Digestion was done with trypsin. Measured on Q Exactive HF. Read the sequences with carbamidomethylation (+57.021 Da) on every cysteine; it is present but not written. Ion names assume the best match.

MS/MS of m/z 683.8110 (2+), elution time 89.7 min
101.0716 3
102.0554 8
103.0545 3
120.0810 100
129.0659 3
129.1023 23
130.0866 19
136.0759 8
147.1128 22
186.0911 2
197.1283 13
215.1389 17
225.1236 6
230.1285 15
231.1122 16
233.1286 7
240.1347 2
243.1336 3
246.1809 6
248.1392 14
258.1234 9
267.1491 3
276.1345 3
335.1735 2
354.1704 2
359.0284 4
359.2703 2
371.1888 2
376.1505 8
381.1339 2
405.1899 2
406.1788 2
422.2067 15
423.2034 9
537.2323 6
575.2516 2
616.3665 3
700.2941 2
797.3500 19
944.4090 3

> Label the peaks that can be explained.
147.1128 (y1); 335.1735 (y3); 422.2067 (y4); 537.2323 (y5); 700.2941 (y6); 797.3500 (y7); 944.4090 (y8); 276.1345 (b2); 423.2034 (b3); 129.1023 (y1-H2O); 130.0866 (y1-NH3); 258.1234 (b2-H2O); 405.1899 (b3-H2O); 406.1788 (b3-NH3); 101.0716 (a1); 248.1392 (a2); 376.1505 (internal PYD); 120.0810 (imm. F); 136.0759 (imm. Y)

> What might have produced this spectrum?
#1 QFFFPYDSGMK 99%

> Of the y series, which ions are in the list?
y1, y3, y4, y5, y6, y7 and y8.

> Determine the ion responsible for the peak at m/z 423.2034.
Ion: b3. m/z: 423.2034. Corresponds to the first 3 residues (QFF), charge 1+.

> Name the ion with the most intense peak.
The signal at m/z 120.0810 corresponds to imm. F, namely the immonium ion of phenylalanine.